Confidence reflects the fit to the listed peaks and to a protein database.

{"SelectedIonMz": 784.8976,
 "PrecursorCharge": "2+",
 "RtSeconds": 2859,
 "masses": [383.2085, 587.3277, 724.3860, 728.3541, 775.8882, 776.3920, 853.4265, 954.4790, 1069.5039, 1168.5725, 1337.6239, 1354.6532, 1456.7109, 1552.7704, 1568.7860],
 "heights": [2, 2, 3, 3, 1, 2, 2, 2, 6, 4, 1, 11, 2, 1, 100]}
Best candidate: ITWVDTEHNAVQR (confident)
Elemental formula: C68H105N21O22
Bonds covered: 8 of 12
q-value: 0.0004
Neutral mass: 1567.781 Da
Peptide ends: one end was not made by the enzyme
Residues whose order the peaks leave open: N9-R13
Matched peaks: y5 587.3277, y6 724.3860, y7 853.4265, y8 954.4790, y9 1069.5039, y10 1168.5725, y11 1354.6532, y12++ 728.3541, y11-NH3 1337.6239, b3-H2O 383.2085, prec-H2O++ 775.8882, prec 1568.7860, prec-H2O++ M+1 776.3920

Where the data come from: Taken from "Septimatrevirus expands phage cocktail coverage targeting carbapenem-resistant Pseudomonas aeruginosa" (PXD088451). The digesting enzyme was trypsin. MS/MS acquired on timsTOF HT.